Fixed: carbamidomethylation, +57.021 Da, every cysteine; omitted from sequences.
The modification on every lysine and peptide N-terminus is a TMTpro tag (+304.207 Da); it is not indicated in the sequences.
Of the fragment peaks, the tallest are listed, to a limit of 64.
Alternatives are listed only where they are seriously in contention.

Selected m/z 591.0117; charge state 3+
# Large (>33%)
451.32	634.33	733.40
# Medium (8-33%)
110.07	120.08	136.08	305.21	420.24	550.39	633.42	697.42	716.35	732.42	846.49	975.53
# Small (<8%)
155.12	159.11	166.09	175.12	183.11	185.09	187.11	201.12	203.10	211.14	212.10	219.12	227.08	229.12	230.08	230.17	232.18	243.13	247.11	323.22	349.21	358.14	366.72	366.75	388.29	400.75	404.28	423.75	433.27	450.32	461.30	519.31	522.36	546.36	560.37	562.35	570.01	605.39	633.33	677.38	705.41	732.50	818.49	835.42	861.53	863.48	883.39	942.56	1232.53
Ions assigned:
  451.32 y1
  550.39 y2
  697.42 y3
  349.21 y3²⁺
  420.24 b1
  519.31 b2
  634.33 b3
  733.40 b4
  846.49 b5
  975.53 b6
  633.42 y3-CH4SO
  732.50 y4-CH4SO
  861.53 y5-CH4SO
  705.41 a4
  818.49 a5
  201.12 EV-CO internal
  219.12 VM[Oxidation]-CO internal
  229.12 EV internal
  243.13 IE internal
  247.11 VM[Oxidation] internal
  305.21 whole tag
Match: DVDVIEVM[Oxidation]VK (almost certain, 99%)
Calculated mass: 1770.0094 Da; Precursor error: +2.2 ppm; Bond coverage: 9 of 9; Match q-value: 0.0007; Precursor neutral mass: 1770.013 Da

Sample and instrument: The protease used was trypsin. Data acquired on Orbitrap Exploris 480. These are deconvoluted peaks, so an ion of higher charge, the precursor included, can appear at its 1+ m/z.